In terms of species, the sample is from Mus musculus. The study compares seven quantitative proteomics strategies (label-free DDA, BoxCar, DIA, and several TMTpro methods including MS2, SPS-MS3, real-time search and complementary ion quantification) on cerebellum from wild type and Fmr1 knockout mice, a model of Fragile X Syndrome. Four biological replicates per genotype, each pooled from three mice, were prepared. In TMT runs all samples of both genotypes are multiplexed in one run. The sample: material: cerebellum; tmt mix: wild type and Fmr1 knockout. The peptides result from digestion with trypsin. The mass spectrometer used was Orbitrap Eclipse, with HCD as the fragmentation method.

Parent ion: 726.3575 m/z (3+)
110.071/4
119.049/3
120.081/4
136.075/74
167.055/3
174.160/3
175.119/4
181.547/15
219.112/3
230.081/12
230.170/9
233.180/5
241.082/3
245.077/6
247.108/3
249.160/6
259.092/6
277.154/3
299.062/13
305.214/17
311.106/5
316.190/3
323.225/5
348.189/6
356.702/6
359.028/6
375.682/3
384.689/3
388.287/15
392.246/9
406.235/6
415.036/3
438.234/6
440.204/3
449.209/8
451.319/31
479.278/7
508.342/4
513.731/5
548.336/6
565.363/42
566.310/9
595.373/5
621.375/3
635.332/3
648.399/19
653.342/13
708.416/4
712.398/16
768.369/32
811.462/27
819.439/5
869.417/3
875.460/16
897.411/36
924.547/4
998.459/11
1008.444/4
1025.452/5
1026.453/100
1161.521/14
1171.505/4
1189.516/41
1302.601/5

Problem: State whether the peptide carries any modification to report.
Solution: Yes, a TMTpro tag on the N-terminus, oxidation on M11 and a TMTpro tag on K13.

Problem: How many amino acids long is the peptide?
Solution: Residue count: 13.

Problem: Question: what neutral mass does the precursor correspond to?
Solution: Subtract 1.00728 from the m/z and multiply the result by 3: 2176.051 Da.

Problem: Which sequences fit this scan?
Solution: [TMTpro]-SSSSDEEYIYM[Oxidation]NK[TMTpro]
Match confidence: almost certain

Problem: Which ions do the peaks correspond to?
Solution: 136.075 [immonium Y], 241.082 [EE-H2O internal], 245.077 [DE internal], 249.160 [YI-CO internal], 259.092 [EE internal], 277.154 [YI internal], 305.214 [whole tag], 311.106 [YM[Oxidation] internal], 348.189 [y3-NH3(2+)], 356.702 [y3(2+)], 392.246 [b1], 406.235 [y4-CH4SO(2+)], 438.234 [y4(2+)], 451.319 [y1], 479.278 [b2], 548.336 [y2-NH3], 565.363 [y2], 566.310 [b3], 635.332 [b4-H2O], 648.399 [y3-CH4SO], 653.342 [b4], 712.398 [y3], 768.369 [b5], 811.462 [y4-CH4SO], 869.417 [a6], 875.460 [y4], 897.411 [b6], 924.547 [y5-CH4SO], 998.459 [a7], 1008.444 [b7-H2O], 1026.453 [b7], 1161.521 [a8], 1171.505 [b8-H2O], 1189.516 [b8], 1302.601 [b9]

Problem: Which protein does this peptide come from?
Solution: Actin filament-associated protein 1-like 2 (Afap1l2, Q5DTU0), residues 47 to 59.